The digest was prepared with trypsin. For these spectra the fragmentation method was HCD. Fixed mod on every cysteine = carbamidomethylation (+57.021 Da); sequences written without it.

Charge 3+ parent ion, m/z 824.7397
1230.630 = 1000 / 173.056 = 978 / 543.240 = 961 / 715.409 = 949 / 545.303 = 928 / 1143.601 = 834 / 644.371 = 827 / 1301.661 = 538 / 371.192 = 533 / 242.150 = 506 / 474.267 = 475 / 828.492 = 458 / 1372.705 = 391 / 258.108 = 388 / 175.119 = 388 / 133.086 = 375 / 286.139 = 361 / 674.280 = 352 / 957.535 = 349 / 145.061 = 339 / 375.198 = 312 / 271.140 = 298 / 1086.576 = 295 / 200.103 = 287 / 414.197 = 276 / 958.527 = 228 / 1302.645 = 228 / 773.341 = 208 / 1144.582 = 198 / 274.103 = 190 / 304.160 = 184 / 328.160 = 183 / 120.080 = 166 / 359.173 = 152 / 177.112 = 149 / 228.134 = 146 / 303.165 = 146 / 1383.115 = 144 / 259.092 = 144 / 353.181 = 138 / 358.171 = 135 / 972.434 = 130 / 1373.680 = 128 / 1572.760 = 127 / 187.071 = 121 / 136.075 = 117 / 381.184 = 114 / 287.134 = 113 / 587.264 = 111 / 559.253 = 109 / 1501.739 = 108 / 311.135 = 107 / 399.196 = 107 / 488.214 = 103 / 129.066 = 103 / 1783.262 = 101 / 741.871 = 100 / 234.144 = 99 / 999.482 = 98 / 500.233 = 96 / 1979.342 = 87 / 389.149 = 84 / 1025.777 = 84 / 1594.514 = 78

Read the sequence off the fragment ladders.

The neutral mass is 2471.197 Da for the 3+ precursor at m/z 824.7397.

y series read C-terminus first; origin at water plus a proton (19.018):
y1 175.119: +156.101 = R
y2 304.160: +129.041 = E
y3 375.198: +71.038 = A
y4 474.267: +99.069 = V
y5 545.303: +71.036 = A
y6 644.371: +99.068 = V
y7 715.409: +71.038 = A
y8 828.492: +113.083 = L/I
y9 957.535: +129.043 = E
y10 1086.576: +129.041 = E
y11 1143.601: +57.025 = G
y12 1230.630: +87.029 = S
y13 1301.661: +71.031 = A
y14 1372.705: +71.044 = A
Last y -> MH+ (whole peptide): 1099.50 = an unread stretch

From the N-terminus, the b series, with one proton (1.007) as its origin:
b(n) 173.056: +172.049 = possibly D + G (order not shown)
b(n) 286.139: +113.083 = L/I
b(n) 414.197: +128.058 = Q
b(n) 543.240: +129.043 = E
b(n) 674.280: +131.040 = M

Given the precursor mass, the b ion at 674.280 and the y ion at 1372.705 break bonds that are 426.23 apart: an unread stretch

From these steps alone: <172.049>LQEM<426.23>AASGEELAVAVAER. Leu and Ile weigh the same, so both are written L.

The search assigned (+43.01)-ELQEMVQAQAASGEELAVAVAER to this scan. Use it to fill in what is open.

Gap 172.049 -> (+43.01)-E (172.048)
Gap 426.23 -> VQAQ (426.223)
Total: 2471.196 Da calculated, 2471.197 Da from the precursor.

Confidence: confident
Marked peaks: 1230.63 (y12), 173.06 (b1), 543.24 (b4), 715.41 (y7), 545.30 (y5), 1143.60 (y11), 644.37 (y6), 1301.66 (y13), 371.19 (int LQE), 242.15 (int LQ), 474.27 (y4), 828.49 (y8), 1372.71 (y14), 258.11 (int QE), 175.12 (y1), 286.14 (b2), 674.28 (b5), 957.54 (y9), 145.06 (a1), 375.20 (y3), 271.14 (int AQA), 1086.58 (y10), 200.10 (int QA), 414.20 (b3), 274.10 (int SGE), 304.16 (y2), 328.16 (int QAQ), 359.17 (int MVQ), 228.13 (int VQ), 259.09 (int EE), 353.18 (int LQE-H2O), 358.17 (y3-NH3), 187.07 (int GE), 287.13 (y2-NH3), 399.20 (int QAQA), 488.21 (int QEMV), 389.15 (int QEM)